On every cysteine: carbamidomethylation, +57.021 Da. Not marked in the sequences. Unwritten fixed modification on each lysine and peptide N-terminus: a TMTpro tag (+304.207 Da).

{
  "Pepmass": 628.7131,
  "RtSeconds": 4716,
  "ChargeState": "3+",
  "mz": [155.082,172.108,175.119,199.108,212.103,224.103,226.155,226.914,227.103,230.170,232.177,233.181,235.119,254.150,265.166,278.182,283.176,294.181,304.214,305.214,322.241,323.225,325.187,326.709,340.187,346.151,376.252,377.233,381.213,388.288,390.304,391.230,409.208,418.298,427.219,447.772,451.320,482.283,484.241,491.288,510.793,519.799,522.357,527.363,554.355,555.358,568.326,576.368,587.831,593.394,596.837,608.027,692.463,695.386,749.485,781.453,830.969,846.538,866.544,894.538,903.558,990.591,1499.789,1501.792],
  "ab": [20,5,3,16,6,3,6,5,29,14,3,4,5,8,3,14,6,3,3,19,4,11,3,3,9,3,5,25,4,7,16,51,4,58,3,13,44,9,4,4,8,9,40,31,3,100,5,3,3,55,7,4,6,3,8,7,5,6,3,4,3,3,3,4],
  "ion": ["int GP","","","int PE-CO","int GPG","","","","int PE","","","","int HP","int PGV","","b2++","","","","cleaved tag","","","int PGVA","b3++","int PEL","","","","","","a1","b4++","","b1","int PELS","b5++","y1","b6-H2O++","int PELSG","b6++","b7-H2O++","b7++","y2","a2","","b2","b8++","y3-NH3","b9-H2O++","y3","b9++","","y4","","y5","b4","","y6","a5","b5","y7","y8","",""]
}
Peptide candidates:
  LHPELSGPGVAAK: high, 99%
Mods: only the fixed ones | Formula: C73[13C]14H144N18[15N]4O23 | Calculated monoisotopic mass: 1883.1126 Da | Precursor mass error: +2.6 ppm | Backbone bonds with an ion: 12 of 12 | Species: Mus musculus | Measured neutral mass: 1883.117 Da

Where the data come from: The origin of the sample is Mus musculus. The sample: run type: fraction series; material: leukemia cells from xenograft; health: CRLF2-rearranged Ph-like B-cell acute lymphoblastic leukemia; treatment: ruxolitinib in vivo; extract: TiO2 phosphopeptide enrichment; mixed channels: ruxolitinib 0, 3, 7, 28, 56 days in two xenograft models; fraction: 20. Enzyme: trypsin. The measurements used Q Exactive HF as the mass spectrometer and HCD for fragmentation.